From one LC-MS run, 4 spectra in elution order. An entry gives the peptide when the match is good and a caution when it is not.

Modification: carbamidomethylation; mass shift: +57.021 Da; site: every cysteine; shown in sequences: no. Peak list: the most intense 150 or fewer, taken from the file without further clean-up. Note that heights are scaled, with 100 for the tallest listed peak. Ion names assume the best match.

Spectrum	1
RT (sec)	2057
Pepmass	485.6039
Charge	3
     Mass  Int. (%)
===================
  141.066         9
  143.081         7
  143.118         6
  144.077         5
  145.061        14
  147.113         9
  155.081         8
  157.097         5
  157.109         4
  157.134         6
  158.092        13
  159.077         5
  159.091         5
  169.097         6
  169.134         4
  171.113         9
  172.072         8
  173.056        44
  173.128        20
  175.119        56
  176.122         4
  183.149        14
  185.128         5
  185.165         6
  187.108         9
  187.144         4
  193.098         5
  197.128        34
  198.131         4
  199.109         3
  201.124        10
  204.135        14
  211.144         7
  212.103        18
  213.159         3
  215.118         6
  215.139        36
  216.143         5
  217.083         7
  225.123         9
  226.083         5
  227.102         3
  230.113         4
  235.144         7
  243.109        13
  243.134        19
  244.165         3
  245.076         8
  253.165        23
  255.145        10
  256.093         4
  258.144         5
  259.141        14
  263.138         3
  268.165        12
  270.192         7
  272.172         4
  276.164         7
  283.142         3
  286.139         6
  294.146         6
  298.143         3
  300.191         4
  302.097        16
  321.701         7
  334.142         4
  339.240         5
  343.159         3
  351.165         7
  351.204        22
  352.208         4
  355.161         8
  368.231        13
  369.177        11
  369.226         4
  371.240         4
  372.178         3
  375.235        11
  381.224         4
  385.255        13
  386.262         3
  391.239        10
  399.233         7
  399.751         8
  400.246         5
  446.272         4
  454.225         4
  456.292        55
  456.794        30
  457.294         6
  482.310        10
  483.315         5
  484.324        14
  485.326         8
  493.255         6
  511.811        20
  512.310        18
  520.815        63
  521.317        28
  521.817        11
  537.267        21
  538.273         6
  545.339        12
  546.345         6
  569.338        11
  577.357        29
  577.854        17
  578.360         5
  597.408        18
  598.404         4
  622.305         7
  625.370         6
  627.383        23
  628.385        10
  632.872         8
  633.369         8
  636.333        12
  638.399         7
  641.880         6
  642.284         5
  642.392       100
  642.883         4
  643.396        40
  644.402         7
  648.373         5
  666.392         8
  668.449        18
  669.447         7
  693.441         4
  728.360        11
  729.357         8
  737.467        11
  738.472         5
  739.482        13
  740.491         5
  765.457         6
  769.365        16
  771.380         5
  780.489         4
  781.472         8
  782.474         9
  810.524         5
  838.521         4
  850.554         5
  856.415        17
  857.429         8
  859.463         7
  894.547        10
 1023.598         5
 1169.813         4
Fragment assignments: 175.119 -> y1, 276.164 -> y2, 375.235 -> y3, 545.339 -> y5, 642.392 -> y6, 321.701 -> y6++, 399.751 -> y7++, 456.292 -> y8++, 520.815 -> y9++, 577.357 -> y10++, 641.880 -> y11++, 173.056 -> b2, 302.097 -> b3, 157.109 -> y1-H2O, 158.092 -> y1-NH3, 259.141 -> y2-NH3, 625.370 -> y6-NH3, 780.489 -> y7-H2O, 781.472 -> y7-NH3, 391.239 -> y7-NH3++, 894.547 -> y8-NH3, 1023.598 -> y9-NH3, 511.811 -> y9-H2O++, 632.872 -> y11-H2O++, 145.061 -> a2, 143.118 -> GI-CO internal, 155.081 -> PG internal, 171.113 -> GI internal, 173.128 -> VT-CO internal, 185.165 -> IV-CO internal, 201.124 -> VT internal, 213.159 -> IV internal, 215.139 -> EI-CO internal, 217.083 -> DE-CO internal, 225.123 -> EI-H2O internal, 243.134 -> EI internal, 245.076 -> DE internal, 268.165 -> PGI internal, 270.192 -> IR internal, 372.178 -> EIE internal, 381.224 -> EIR-H2O internal, 399.233 -> EIR internal, 176.122 -> y1 iso1, 216.143 -> EI-CO internal iso1, 456.794 -> y8++ iso1, 457.294 -> y8++ iso2, 512.310 -> y9-H2O++ iso1, 521.317 -> y9++ iso1, 521.817 -> y9++ iso2, 546.345 -> y5 iso1, 577.854 -> y10++ iso1, 578.360 -> y10++ iso2, 633.369 -> y11-H2O++ iso1, 643.396 -> y6 iso1, 644.402 -> y6 iso2
Peptide call: GDEIEIRPGIVTR - 99%
Calculated mass: 1453.7889 Da
Protein: Eukaryotic translation initiation factor 2 subunit gamma (MMYC01_205048, A0A175W2L5)
Cleavage: one end was not made by the enzyme

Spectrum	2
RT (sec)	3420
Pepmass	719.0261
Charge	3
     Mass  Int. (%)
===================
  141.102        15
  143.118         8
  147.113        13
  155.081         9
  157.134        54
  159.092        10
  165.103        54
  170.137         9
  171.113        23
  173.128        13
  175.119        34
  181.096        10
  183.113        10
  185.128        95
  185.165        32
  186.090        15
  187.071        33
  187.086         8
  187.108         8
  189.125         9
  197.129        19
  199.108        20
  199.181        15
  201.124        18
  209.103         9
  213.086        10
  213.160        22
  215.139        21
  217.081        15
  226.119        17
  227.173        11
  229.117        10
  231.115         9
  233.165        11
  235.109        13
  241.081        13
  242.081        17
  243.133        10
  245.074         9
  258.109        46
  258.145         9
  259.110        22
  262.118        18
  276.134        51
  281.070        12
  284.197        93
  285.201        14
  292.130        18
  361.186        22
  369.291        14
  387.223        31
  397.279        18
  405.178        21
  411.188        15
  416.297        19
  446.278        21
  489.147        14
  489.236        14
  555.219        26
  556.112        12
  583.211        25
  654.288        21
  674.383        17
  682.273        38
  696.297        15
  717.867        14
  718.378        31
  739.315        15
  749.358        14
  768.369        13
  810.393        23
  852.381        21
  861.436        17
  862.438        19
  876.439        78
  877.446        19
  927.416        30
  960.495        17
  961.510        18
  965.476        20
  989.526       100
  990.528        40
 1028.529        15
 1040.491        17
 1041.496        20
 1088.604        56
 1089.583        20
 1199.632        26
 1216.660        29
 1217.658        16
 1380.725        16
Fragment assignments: 147.113 -> y1, 416.297 -> y3, 674.383 -> y5, 876.439 -> y7, 989.526 -> y8, 1088.604 -> y9, 1216.660 -> y10, 276.134 -> b2, 405.178 -> b3, 285.201 -> y2-H2O, 1199.632 -> y10-NH3, 810.393 -> y14-NH3++, 258.109 -> GEA internal, 877.446 -> y7 iso1, 990.528 -> y8 iso1, 1217.658 -> y10 iso1
Peptide call: FQEIGEAYQVLSDEELRK picked at isotope +1 - 98%
Calculated mass: 2153.0641 Da
Protein: DnaJ-like protein 1 (MMYC01_202559, A0A175W7P9)

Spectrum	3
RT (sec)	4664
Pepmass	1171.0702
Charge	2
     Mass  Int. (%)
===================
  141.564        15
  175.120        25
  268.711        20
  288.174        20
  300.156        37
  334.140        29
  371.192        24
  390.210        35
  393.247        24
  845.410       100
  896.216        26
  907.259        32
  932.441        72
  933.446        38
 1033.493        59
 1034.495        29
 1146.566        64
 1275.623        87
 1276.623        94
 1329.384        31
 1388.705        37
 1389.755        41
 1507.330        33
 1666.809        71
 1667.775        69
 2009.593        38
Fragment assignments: 175.120 -> y1, 390.210 -> y3, 845.410 -> y8, 932.441 -> y9, 1033.493 -> y10, 1146.566 -> y11, 1275.623 -> y12, 1388.705 -> y13, 1666.809 -> y15, 300.156 -> b3, 371.192 -> b4, 334.140 -> DAF internal, 933.446 -> y9 iso1, 1034.495 -> y10 iso1, 1276.623 -> y12 iso1
Peptide call: ALDAFGVDYIELTSPAASEQSR picked at isotope +1 - 99%
Calculated mass: 2339.1281 Da
Protein: homocitrate synthase (MMYC01_204791, A0A175W3F7)

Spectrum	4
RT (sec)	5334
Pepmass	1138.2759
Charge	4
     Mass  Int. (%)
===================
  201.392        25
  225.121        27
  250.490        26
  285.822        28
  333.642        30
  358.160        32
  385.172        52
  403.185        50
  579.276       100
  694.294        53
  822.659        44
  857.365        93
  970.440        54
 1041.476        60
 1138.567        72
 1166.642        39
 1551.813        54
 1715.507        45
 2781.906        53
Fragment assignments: 579.276 -> y4, 694.294 -> y5, 857.365 -> y6, 970.440 -> y7, 1041.476 -> y8, 403.185 -> b4, 385.172 -> b4-H2O
Peptide call: VSDTVVEPYNATLSVHQLVENSDETFCIDNEALYDICMR picked at isotope +3 - 55%

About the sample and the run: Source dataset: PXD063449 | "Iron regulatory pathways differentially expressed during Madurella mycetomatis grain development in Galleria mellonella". Sample origin: Madurella mycetomatis. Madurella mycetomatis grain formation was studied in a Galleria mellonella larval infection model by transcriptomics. Conditions of this sample: strain: MM55; material: mycelia; treatment: iron limitation; time: 7 days; medium: iron-deplete yeast nitrogen base with glucose and glutamine, pH 6.5; extract: SDS lysate, FASP tryptic digest. Enzyme: trypsin. These are HCD spectra acquired on Q Exactive.